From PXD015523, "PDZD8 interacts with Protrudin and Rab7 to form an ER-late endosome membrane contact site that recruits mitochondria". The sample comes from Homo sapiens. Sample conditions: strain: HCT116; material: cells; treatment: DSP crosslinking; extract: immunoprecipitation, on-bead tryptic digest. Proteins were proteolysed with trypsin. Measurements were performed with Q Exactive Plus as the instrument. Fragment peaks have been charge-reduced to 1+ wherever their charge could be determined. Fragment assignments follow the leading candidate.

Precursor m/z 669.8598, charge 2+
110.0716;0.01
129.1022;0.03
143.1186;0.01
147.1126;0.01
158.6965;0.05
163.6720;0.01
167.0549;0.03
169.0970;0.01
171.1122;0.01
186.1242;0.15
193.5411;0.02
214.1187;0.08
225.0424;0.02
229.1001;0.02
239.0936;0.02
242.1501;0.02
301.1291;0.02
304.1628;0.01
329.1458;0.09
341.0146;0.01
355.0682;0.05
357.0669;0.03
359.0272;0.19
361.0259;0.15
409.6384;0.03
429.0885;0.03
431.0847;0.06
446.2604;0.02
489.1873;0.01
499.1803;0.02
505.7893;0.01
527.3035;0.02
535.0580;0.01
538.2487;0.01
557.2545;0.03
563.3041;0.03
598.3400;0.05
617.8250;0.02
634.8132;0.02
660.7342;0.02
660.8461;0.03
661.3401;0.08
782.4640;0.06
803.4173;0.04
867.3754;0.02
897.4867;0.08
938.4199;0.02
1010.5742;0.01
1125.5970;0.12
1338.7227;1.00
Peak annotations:
y1 +K	147.1126
y4 +SHR	527.3035
y5 +A	598.3400
y7 +LA	782.4640
y8 +D	897.4867
y9 +L	1010.5742
y9 2+	505.7893
y10 +D	1125.5970
y10 2+	563.3041
b2 +NV	214.1187
b3 +D	329.1458
b5 +LD	557.2545
y1-H2O	129.1022
a2	186.1242
p-H2O 2+	660.8461
p-NH3 2+	661.3401
H immonium	110.0716
Assignment: NVDLDLAASHRK
Probability: 99%
Modifications: none; Elemental formula: C56H95N19O19; Protein: Probable E3 ubiquitin-protein ligase HERC1 (HERC1, Q15751); Protein positions: 1533-1544; Species: Homo sapiens; Neutral mass: 1337.705 Da; Residues whose order the peaks leave open: N1-V2, L6-A7, S9-R11